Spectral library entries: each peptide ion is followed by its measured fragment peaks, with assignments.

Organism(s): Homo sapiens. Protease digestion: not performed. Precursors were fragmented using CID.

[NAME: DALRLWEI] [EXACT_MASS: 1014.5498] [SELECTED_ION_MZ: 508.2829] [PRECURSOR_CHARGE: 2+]
884.461=1000 "b7"; 867.590=71; 854.795=73; 829.487=139 "y6"; 800.981=87; 755.418=991 "b6"; 716.405=188 "y5"; 701.742=73; 654.211=64; 569.343=304 "b5"
560.304=100 "y4"; 499.278=347 "p-H2O^2"; 485.281=159; 480.751=75; 465.780=122; 462.941=62; 456.255=209 "b4"; 447.224=251 "y3"; 442.735=894 "b7^2"; 429.677=58
408.987=66; 361.966=68; 358.442=57; 350.115=68; 330.315=66; 290.050=65; 282.403=57; 261.143=166 "y2"; 260.468=68; 243.134=385 "y2-H2O"
226.721=53; 200.256=61; 195.965=57; 158.720=48; 158.696=52; 154.604=63; 138.166=49; 134.885=52
END
Confidence: 99%

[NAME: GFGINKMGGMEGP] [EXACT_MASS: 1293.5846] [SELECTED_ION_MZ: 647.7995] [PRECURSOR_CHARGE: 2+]
1179.541=291 "b12"; 1122.505=678 "b11"; 1105.474=105 "b11-NH3"; 1090.503=182 "y11"; 993.460=264 "b10"; 920.395=1000 "y9"; 905.010=86; 862.419=96 "b9"; 823.881=109; 806.343=230 "y8"
805.393=113 "b8"; 758.899=78; 748.384=284 "b7"; 722.370=121; 678.258=331 "y7"; 638.884=227; 638.788=379 "p-H2O^2"; 638.380=139; 630.280=172; 625.884=95
617.338=125 "b6"; 605.872=89; 605.355=167; 604.816=213; 596.350=83; 590.269=209 "b12^2"; 581.255=108 "b12-H2O^2"; 561.759=81 "b11^2"; 552.758=88 "b11-H2O^2"; 552.264=135
547.222=227 "y6"; 545.755=344 "y11^2"; 517.245=97 "y10^2"; 489.243=90 "b5"; 447.647=82; 444.218=87; 375.202=169 "b4"; 347.209=223 "a4"; 284.122=129 "y3-H2O"; 262.117=172 "b3"
END
Confidence: 99%

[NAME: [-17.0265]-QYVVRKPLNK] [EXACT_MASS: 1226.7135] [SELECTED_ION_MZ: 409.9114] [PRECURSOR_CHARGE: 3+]
757.433=127 "b6"; 691.423=90; 629.341=110 "b5"; 592.359=139; 550.317=1000; 549.823=110; 541.806=222; 541.313=236 "b9^2"; 532.799=202 "b9-NH3^2"; 518.800=88
483.339=83 "internal VVRK"; 477.317=623 "y8^2"; 471.293=667 "y4"; 468.806=259 "y8-NH3^2"; 468.316=115; 459.798=276; 431.233=91; 427.783=638 "y7^2"; 419.271=182 "y7-NH3^2"; 418.778=125
404.236=639 "p-NH3^3"; 397.904=290; 395.760=147; 384.271=380 "internal VRK"; 378.248=638 "y6^2"; 374.236=119 "y3"; 374.171=461 "b3"; 369.736=139 "y6-NH3^2"; 369.243=156; 367.270=217
367.228=124; 360.729=198; 346.176=258 "a3"; 318.547=112 "y8^3"; 285.203=426 "internal RK"; 261.156=102 "y2"; 247.108=553 "a2"; 236.150=216 "y4^2"; 226.118=111; 129.102=118 "y1-H2O"
END
Confidence: 99%

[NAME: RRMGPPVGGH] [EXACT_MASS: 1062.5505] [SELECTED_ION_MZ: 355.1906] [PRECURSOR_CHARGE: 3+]
849.445=15; 563.292=17 "y6"; 523.771=14; 502.757=54; 484.245=102 "b4-NH3"; 466.241=90 "y5"; 463.753=414; 454.748=1000 "b9^2"; 446.235=40 "b9-NH3^2"; 440.750=262
436.278=21; 432.752=23; 426.237=103 "b8^2"; 412.239=16; 397.726=33 "b7^2"; 383.729=48; 375.214=13; 369.186=20 "y4"; 349.517=92 "p-NH3^3"; 349.187=127 "p-H2O^3"
348.191=15 "b6^2"; 343.517=26; 343.184=15; 341.183=18; 339.856=224; 339.680=22 "b6-NH3^2"; 334.524=89; 334.193=33; 331.164=13; 299.665=22 "b5^2"
292.852=23; 291.152=39 "b5-NH3^2"; 282.149=23 "y6^2"; 270.119=46 "y3"; 251.139=44 "b4^2"; 237.141=23; 213.098=22 "y2"; 157.108=16 "b2^2"; 156.077=191 "y1"; 110.071=121 "Imm-H"
END
Confidence: 99%